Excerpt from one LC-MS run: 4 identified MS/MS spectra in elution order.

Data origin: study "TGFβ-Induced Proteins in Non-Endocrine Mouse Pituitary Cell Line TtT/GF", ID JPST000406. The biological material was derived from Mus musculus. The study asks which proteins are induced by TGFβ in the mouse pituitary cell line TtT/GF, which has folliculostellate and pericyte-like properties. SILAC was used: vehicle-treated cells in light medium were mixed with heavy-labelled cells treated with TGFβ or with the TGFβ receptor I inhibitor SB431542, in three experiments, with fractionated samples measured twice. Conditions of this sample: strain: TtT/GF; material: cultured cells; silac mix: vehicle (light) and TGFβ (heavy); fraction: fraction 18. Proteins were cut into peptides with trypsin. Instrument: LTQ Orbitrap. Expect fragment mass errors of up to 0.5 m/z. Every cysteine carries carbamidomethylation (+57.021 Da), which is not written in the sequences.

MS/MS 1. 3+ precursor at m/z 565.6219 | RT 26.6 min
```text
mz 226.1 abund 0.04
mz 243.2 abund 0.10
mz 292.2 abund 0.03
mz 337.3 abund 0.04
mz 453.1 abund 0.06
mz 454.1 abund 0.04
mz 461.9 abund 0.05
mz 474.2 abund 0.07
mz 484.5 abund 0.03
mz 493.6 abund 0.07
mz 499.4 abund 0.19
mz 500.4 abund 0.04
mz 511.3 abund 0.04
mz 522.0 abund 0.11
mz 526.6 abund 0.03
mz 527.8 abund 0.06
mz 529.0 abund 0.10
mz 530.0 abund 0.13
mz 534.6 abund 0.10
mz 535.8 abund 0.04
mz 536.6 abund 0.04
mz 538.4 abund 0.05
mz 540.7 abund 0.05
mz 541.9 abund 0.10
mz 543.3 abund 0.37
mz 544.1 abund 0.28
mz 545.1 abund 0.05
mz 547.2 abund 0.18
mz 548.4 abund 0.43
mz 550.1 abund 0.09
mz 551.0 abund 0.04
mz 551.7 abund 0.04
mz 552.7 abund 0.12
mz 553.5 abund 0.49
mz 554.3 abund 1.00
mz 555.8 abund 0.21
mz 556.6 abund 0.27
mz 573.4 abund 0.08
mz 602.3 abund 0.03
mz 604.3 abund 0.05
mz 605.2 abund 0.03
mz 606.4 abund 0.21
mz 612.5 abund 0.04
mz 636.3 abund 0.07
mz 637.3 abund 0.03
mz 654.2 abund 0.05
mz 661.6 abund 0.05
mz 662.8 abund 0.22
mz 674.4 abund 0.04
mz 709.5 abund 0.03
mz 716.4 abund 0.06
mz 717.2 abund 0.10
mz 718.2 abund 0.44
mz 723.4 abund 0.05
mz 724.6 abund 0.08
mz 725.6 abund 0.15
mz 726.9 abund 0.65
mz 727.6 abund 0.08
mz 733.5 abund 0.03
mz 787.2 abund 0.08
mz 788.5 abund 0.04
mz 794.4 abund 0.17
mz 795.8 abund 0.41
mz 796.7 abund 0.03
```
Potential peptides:
- NQQITHANNTVSSFK(+6.02) (0.99)
Calculated monoisotopic mass: 1693.8479 Da; Explained intensity: 20%; Backbone bonds with an ion: 8 of 14; Protein: Heat shock protein 105 kDa (Hsph1, Q61699); Measured neutral mass: 1693.844 Da
Fragment matches:
```text
mz 226.1 abund 0.04 ?
mz 243.2 abund 0.10 b2
mz 292.2 abund 0.03 ?
mz 337.3 abund 0.04 ?
mz 453.1 abund 0.06 ?
mz 454.1 abund 0.04 ?
mz 461.9 abund 0.05 ?
mz 474.2 abund 0.07 y4
mz 484.5 abund 0.03 ?
mz 493.6 abund 0.07 ?
mz 499.4 abund 0.19 ?
mz 500.4 abund 0.04 ?
mz 511.3 abund 0.04 b9++
mz 522.0 abund 0.11 ?
mz 526.6 abund 0.03 ?
mz 527.8 abund 0.06 ?
mz 529.0 abund 0.10 ?
mz 530.0 abund 0.13 ?
mz 534.6 abund 0.10 ?
mz 535.8 abund 0.04 ?
mz 536.6 abund 0.04 ?
mz 538.4 abund 0.05 ?
mz 540.7 abund 0.05 ?
mz 541.9 abund 0.10 ?
mz 543.3 abund 0.37 ?
mz 544.1 abund 0.28 ?
mz 545.1 abund 0.05 ?
mz 547.2 abund 0.18 ?
mz 548.4 abund 0.43 ?
mz 550.1 abund 0.09 ?
mz 551.0 abund 0.04 ?
mz 551.7 abund 0.04 ?
mz 552.7 abund 0.12 ?
mz 553.5 abund 0.49 ?
mz 554.3 abund 1.00 ?
mz 555.8 abund 0.21 y10++
mz 556.6 abund 0.27 ?
mz 573.4 abund 0.08 y5
mz 602.3 abund 0.03 ?
mz 604.3 abund 0.05 ?
mz 605.2 abund 0.03 ?
mz 606.4 abund 0.21 y11++
mz 612.5 abund 0.04 ?
mz 636.3 abund 0.07 ?
mz 637.3 abund 0.03 ?
mz 654.2 abund 0.05 ?
mz 661.6 abund 0.05 ?
mz 662.8 abund 0.22 y12++
mz 674.4 abund 0.04 y6
mz 709.5 abund 0.03 ?
mz 716.4 abund 0.06 ?
mz 717.2 abund 0.10 ?
mz 718.2 abund 0.44 ?
mz 723.4 abund 0.05 ?
mz 724.6 abund 0.08 ?
mz 725.6 abund 0.15 ?
mz 726.9 abund 0.65 y13++
mz 727.6 abund 0.08 ?
mz 733.5 abund 0.03 ?
mz 787.2 abund 0.08 ?
mz 788.5 abund 0.04 y7
mz 794.4 abund 0.17 ?
mz 795.8 abund 0.41 ?
mz 796.7 abund 0.03 ?
```

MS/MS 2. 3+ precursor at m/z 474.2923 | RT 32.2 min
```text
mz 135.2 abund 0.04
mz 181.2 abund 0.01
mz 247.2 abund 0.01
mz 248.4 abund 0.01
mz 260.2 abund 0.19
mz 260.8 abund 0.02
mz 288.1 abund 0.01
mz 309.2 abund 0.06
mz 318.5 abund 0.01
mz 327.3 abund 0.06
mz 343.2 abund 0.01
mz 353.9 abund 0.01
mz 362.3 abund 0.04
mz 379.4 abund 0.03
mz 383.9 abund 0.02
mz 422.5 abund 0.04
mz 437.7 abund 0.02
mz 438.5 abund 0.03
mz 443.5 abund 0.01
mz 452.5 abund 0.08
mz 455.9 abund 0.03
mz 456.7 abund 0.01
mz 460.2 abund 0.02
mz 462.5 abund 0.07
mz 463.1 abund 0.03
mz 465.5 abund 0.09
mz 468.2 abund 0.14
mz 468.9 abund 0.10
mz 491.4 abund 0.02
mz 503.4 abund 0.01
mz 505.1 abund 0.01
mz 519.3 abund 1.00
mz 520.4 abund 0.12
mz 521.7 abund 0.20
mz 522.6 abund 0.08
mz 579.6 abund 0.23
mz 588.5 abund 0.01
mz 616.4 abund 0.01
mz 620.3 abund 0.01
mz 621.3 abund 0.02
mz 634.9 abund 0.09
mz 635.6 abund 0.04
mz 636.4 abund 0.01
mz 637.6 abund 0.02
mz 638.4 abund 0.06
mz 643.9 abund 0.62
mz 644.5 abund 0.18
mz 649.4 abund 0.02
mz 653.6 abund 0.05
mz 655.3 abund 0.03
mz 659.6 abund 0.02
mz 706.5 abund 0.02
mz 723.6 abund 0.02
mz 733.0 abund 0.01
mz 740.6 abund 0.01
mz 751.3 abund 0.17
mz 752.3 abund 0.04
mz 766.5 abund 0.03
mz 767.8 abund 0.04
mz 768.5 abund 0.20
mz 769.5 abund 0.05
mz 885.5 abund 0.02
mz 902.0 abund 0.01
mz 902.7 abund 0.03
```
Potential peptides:
- K(+6.02)EDLYLK(+6.02)PIQR(+6.02) (0.99)
Calculated monoisotopic mass: 1419.8584 Da; Explained intensity: 70%; Backbone bonds with an ion: 8 of 10; Protein: Elongation factor 2 (Eef2, P58252); Measured neutral mass: 1419.855 Da
Fragment matches:
```text
mz 135.2 abund 0.04 ?
mz 181.2 abund 0.01 ?
mz 247.2 abund 0.01 ?
mz 248.4 abund 0.01 ?
mz 260.2 abund 0.19 y4++
mz 260.8 abund 0.02 ?
mz 288.1 abund 0.01 ?
mz 309.2 abund 0.06 y2
mz 318.5 abund 0.01 ?
mz 327.3 abund 0.06 y5++
mz 343.2 abund 0.01 ?
mz 353.9 abund 0.01 ?
mz 362.3 abund 0.04 b3-NH3
mz 379.4 abund 0.03 ?
mz 383.9 abund 0.02 ?
mz 422.5 abund 0.04 ?
mz 437.7 abund 0.02 ?
mz 438.5 abund 0.03 ?
mz 443.5 abund 0.01 ?
mz 452.5 abund 0.08 ?
mz 455.9 abund 0.03 ?
mz 456.7 abund 0.01 ?
mz 460.2 abund 0.02 ?
mz 462.5 abund 0.07 ?
mz 463.1 abund 0.03 ?
mz 465.5 abund 0.09 y7++
mz 468.2 abund 0.14 precursor-H2O+++
mz 468.9 abund 0.10 ?
mz 491.4 abund 0.02 ?
mz 503.4 abund 0.01 ?
mz 505.1 abund 0.01 ?
mz 519.3 abund 1.00 y4
mz 520.4 abund 0.12 y4 M+1
mz 521.7 abund 0.20 y8++
mz 522.6 abund 0.08 ?
mz 579.6 abund 0.23 y9++
mz 588.5 abund 0.01 ?
mz 616.4 abund 0.01 ?
mz 620.3 abund 0.01 ?
mz 621.3 abund 0.02 ?
mz 634.9 abund 0.09 y10-H2O++
mz 635.6 abund 0.04 ?
mz 636.4 abund 0.01 ?
mz 637.6 abund 0.02 ?
mz 638.4 abund 0.06 b5-NH3
mz 643.9 abund 0.62 y10++
mz 644.5 abund 0.18 ?
mz 649.4 abund 0.02 ?
mz 653.6 abund 0.05 y5
mz 655.3 abund 0.03 b5
mz 659.6 abund 0.02 ?
mz 706.5 abund 0.02 ?
mz 723.6 abund 0.02 ?
mz 733.0 abund 0.01 ?
mz 740.6 abund 0.01 ?
mz 751.3 abund 0.17 ?
mz 752.3 abund 0.04 ?
mz 766.5 abund 0.03 y6
mz 767.8 abund 0.04 ?
mz 768.5 abund 0.20 b6
mz 769.5 abund 0.05 b6 M+1
mz 885.5 abund 0.02 b7-NH3
mz 902.0 abund 0.01 ?
mz 902.7 abund 0.03 b7
```

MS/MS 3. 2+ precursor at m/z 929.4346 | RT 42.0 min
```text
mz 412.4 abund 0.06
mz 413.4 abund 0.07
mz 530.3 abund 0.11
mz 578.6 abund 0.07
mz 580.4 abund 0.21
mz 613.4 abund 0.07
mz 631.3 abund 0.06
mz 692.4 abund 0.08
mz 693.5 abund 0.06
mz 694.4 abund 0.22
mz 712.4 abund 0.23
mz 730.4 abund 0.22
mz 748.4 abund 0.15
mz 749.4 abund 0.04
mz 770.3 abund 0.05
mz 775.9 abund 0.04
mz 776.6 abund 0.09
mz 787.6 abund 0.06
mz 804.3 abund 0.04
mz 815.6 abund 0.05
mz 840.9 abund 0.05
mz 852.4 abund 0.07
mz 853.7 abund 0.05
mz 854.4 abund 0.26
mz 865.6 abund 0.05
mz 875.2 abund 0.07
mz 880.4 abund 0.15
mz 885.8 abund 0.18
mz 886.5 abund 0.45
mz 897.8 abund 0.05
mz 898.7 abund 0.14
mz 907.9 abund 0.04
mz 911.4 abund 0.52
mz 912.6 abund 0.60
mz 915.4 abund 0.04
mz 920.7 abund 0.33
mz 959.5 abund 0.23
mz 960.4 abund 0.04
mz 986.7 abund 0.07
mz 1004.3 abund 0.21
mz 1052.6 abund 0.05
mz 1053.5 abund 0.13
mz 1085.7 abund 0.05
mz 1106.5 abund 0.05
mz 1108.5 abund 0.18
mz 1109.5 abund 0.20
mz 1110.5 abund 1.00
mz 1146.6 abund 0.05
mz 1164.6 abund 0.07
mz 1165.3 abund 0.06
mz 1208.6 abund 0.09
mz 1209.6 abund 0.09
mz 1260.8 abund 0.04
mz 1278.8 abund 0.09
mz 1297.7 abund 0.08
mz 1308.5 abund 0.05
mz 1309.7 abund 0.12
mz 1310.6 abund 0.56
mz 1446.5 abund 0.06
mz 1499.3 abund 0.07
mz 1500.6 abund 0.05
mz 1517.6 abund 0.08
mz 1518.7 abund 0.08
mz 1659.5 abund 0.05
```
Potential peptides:
- SPYTVTVGQACNPAACR(+6.02) (0.99)
Calculated monoisotopic mass: 1856.8605 Da; Explained intensity: 46%; Backbone bonds with an ion: 10 of 16; Protein: Filamin-A (Flna, Q8BTM8); Measured neutral mass: 1856.855 Da
Fragment matches:
```text
mz 412.4 abund 0.06 y3
mz 413.4 abund 0.07 ?
mz 530.3 abund 0.11 b5-H2O
mz 578.6 abund 0.07 ?
mz 580.4 abund 0.21 y5
mz 613.4 abund 0.07 ?
mz 631.3 abund 0.06 b6-H2O
mz 692.4 abund 0.08 ?
mz 693.5 abund 0.06 ?
mz 694.4 abund 0.22 y6
mz 712.4 abund 0.23 ?
mz 730.4 abund 0.22 b7-H2O
mz 748.4 abund 0.15 b7
mz 749.4 abund 0.04 b7 M+1
mz 770.3 abund 0.05 ?
mz 775.9 abund 0.04 ?
mz 776.6 abund 0.09 ?
mz 787.6 abund 0.06 ?
mz 804.3 abund 0.04 ?
mz 815.6 abund 0.05 ?
mz 840.9 abund 0.05 ?
mz 852.4 abund 0.07 ?
mz 853.7 abund 0.05 ?
mz 854.4 abund 0.26 y7
mz 865.6 abund 0.05 ?
mz 875.2 abund 0.07 ?
mz 880.4 abund 0.15 ?
mz 885.8 abund 0.18 y16++
mz 886.5 abund 0.45 ?
mz 897.8 abund 0.05 ?
mz 898.7 abund 0.14 ?
mz 907.9 abund 0.04 ?
mz 911.4 abund 0.52 ?
mz 912.6 abund 0.60 ?
mz 915.4 abund 0.04 b9-H2O
mz 920.7 abund 0.33 precursor-H2O++
mz 959.5 abund 0.23 ?
mz 960.4 abund 0.04 ?
mz 986.7 abund 0.07 ?
mz 1004.3 abund 0.21 ?
mz 1052.6 abund 0.05 ?
mz 1053.5 abund 0.13 y9
mz 1085.7 abund 0.05 ?
mz 1106.5 abund 0.05 ?
mz 1108.5 abund 0.18 ?
mz 1109.5 abund 0.20 ?
mz 1110.5 abund 1.00 y10
mz 1146.6 abund 0.05 b11-H2O
mz 1164.6 abund 0.07 b11
mz 1165.3 abund 0.06 ?
mz 1208.6 abund 0.09 ?
mz 1209.6 abund 0.09 y11
mz 1260.8 abund 0.04 ?
mz 1278.8 abund 0.09 b12
mz 1297.7 abund 0.08 ?
mz 1308.5 abund 0.05 ?
mz 1309.7 abund 0.12 ?
mz 1310.6 abund 0.56 y12
mz 1446.5 abund 0.06 b14
mz 1499.3 abund 0.07 ?
mz 1500.6 abund 0.05 b15-NH3
mz 1517.6 abund 0.08 b15
mz 1518.7 abund 0.08 b15 M+1
mz 1659.5 abund 0.05 ?
```

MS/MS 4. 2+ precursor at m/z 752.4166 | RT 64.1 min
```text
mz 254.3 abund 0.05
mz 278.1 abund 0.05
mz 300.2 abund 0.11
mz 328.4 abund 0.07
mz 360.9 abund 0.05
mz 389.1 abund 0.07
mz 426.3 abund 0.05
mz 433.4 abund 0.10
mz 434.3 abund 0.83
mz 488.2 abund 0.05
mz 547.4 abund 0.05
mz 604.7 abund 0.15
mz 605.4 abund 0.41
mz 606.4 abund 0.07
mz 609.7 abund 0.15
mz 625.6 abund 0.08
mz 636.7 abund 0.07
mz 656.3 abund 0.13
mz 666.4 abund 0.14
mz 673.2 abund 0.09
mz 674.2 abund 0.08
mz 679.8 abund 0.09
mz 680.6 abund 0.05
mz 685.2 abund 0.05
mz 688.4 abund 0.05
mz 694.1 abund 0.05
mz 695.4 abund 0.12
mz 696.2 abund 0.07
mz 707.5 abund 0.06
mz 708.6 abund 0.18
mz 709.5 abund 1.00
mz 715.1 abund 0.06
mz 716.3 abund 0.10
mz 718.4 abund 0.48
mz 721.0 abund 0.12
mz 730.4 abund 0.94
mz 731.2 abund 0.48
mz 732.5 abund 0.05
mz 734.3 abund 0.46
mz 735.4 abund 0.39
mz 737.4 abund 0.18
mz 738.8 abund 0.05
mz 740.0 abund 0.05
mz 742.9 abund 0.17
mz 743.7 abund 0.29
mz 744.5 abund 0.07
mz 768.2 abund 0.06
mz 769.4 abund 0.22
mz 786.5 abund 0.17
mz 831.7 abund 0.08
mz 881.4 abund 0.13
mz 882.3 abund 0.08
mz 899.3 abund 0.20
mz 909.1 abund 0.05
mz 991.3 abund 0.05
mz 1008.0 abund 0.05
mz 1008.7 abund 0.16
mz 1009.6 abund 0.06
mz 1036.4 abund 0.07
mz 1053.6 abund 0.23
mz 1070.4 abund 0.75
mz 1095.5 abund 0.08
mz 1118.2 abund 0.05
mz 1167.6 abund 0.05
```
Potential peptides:
- TAICNLILGNPPSK(+6.02) (0.99)
Calculated monoisotopic mass: 1502.8222 Da; Explained intensity: 41%; Backbone bonds with an ion: 7 of 13; Protein: RNA-binding protein PNO1 (Pno1, Q9CPS7); Measured neutral mass: 1502.819 Da
Fragment matches:
```text
mz 254.3 abund 0.05 ?
mz 278.1 abund 0.05 ?
mz 300.2 abund 0.11 ?
mz 328.4 abund 0.07 ?
mz 360.9 abund 0.05 ?
mz 389.1 abund 0.07 ?
mz 426.3 abund 0.05 ?
mz 433.4 abund 0.10 ?
mz 434.3 abund 0.83 y4
mz 488.2 abund 0.05 ?
mz 547.4 abund 0.05 ?
mz 604.7 abund 0.15 ?
mz 605.4 abund 0.41 y6
mz 606.4 abund 0.07 y6 M+1
mz 609.7 abund 0.15 y11++
mz 625.6 abund 0.08 ?
mz 636.7 abund 0.07 ?
mz 656.3 abund 0.13 b6-NH3
mz 666.4 abund 0.14 y12++
mz 673.2 abund 0.09 b6
mz 674.2 abund 0.08 ?
mz 679.8 abund 0.09 ?
mz 680.6 abund 0.05 ?
mz 685.2 abund 0.05 ?
mz 688.4 abund 0.05 ?
mz 694.1 abund 0.05 ?
mz 695.4 abund 0.12 ?
mz 696.2 abund 0.07 ?
mz 707.5 abund 0.06 ?
mz 708.6 abund 0.18 ?
mz 709.5 abund 1.00 ?
mz 715.1 abund 0.06 ?
mz 716.3 abund 0.10 ?
mz 718.4 abund 0.48 y7
mz 721.0 abund 0.12 ?
mz 730.4 abund 0.94 ?
mz 731.2 abund 0.48 ?
mz 732.5 abund 0.05 ?
mz 734.3 abund 0.46 ?
mz 735.4 abund 0.39 ?
mz 737.4 abund 0.18 ?
mz 738.8 abund 0.05 ?
mz 740.0 abund 0.05 ?
mz 742.9 abund 0.17 ?
mz 743.7 abund 0.29 precursor-H2O++
mz 744.5 abund 0.07 ?
mz 768.2 abund 0.06 ?
mz 769.4 abund 0.22 b7-NH3
mz 786.5 abund 0.17 b7
mz 831.7 abund 0.08 y8
mz 881.4 abund 0.13 b8-H2O
mz 882.3 abund 0.08 b8-H2O M+1
mz 899.3 abund 0.20 b8
mz 909.1 abund 0.05 ?
mz 991.3 abund 0.05 ?
mz 1008.0 abund 0.05 ?
mz 1008.7 abund 0.16 ?
mz 1009.6 abund 0.06 ?
mz 1036.4 abund 0.07 ?
mz 1053.6 abund 0.23 b10-NH3
mz 1070.4 abund 0.75 b10
mz 1095.5 abund 0.08 ?
mz 1118.2 abund 0.05 ?
mz 1167.6 abund 0.05 b11
```